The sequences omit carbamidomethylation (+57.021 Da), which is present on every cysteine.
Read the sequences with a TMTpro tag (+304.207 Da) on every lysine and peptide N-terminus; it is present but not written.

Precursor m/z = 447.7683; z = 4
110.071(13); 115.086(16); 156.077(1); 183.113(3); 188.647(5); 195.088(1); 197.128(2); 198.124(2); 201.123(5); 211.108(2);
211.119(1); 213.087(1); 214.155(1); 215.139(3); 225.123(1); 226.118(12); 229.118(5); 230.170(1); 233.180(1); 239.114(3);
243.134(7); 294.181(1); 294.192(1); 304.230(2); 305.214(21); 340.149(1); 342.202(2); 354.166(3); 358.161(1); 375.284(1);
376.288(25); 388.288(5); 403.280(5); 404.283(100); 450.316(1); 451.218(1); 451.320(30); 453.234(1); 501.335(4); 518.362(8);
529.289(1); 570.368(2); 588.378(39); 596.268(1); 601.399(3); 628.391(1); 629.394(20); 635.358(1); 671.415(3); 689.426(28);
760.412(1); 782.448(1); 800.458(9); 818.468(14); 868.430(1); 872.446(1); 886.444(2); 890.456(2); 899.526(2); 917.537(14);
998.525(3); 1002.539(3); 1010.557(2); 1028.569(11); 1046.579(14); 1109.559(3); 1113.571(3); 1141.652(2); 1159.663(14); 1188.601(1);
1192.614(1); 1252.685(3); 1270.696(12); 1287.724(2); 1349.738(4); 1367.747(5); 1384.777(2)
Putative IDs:
1. VPQIEVETHK: almost certain, 99%
Modified residues: only the fixed ones; Chemical formula: C68[13C]14H136N16[15N]4O23; Mass error: +0.1 ppm; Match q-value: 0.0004; Order not shown by the fragments: none
Assigned peaks:
b1: 404.283
y2: 588.378
y1: 451.320
y3: 689.426
a1: 376.288
intact tag: 305.214
b3: 629.394
y7: 1159.663
y6: 1046.579
y4: 818.468
y5: 917.537
imm H: 110.071
y8-NH3: 1270.696
internal-PQ: 226.118
y6-H2O: 1028.569
y4-H2O: 800.458
internal-IE: 243.134
y9-NH3: 1367.747
internal-EV-CO: 201.123
internal-EV: 229.118
b2: 501.335
internal-IE-CO: 215.139
internal-TH: 239.114
a3: 601.399
y3-H2O: 671.415
internal-PQ-CO: 198.124
y5-H2O: 899.526
internal-EV-H2O: 211.108
internal-IEV: 342.202
y9: 1384.777
y8: 1287.724
y7-H2O: 1141.652
y2-H2O: 570.368
y8-H2O 2+: 635.358
internal-IE-H2O: 225.123
internal-TH-CO: 211.119
internal-EVE: 358.161
internal-EVE-H2O: 340.149

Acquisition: The sample was prepared from Rattus norvegicus. Protease used: trypsin. The instrument in this experiment was Q Exactive HF.